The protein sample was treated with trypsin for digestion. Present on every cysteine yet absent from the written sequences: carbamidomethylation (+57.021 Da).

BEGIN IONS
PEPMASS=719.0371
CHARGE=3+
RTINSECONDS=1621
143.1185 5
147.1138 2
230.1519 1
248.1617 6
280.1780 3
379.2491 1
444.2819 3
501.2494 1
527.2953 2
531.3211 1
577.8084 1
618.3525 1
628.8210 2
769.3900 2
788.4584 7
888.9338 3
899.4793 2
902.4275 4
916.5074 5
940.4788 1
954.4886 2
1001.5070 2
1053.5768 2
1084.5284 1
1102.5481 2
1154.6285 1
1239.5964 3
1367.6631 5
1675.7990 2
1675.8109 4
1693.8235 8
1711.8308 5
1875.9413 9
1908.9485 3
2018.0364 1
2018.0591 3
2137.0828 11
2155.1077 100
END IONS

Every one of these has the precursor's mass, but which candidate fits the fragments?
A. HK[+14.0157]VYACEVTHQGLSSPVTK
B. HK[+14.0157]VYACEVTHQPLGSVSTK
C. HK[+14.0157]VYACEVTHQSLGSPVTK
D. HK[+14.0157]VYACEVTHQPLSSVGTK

Final answer: A, HK[+14.0157]VYACEVTHQGLSSPVTK.

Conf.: fairly confident
Identified fragments:
mz,ion
2155.1077,prec
1875.9413,y17
1693.8235,b15-H2O
788.4584,y8
248.1617,y2
1367.6631,b11
916.5074,y9
1711.8308,b15
902.4275,b7
1239.5964,b10
280.1780,b2
888.9338,y16^2
444.2819,y4
147.1138,y1
527.2953,y10^2
1102.5481,b9
954.4886,b17^2
769.3900,b13^2
1001.5070,b8
1053.5768,y10
899.4793,y9-NH3
1084.5284,b9-H2O
379.2491,b3
1154.6285,y11
618.3525,y6
230.1519,y2-H2O
2018.0364,y18
501.2494,b8^2
531.3211,y5
577.8084,y11^2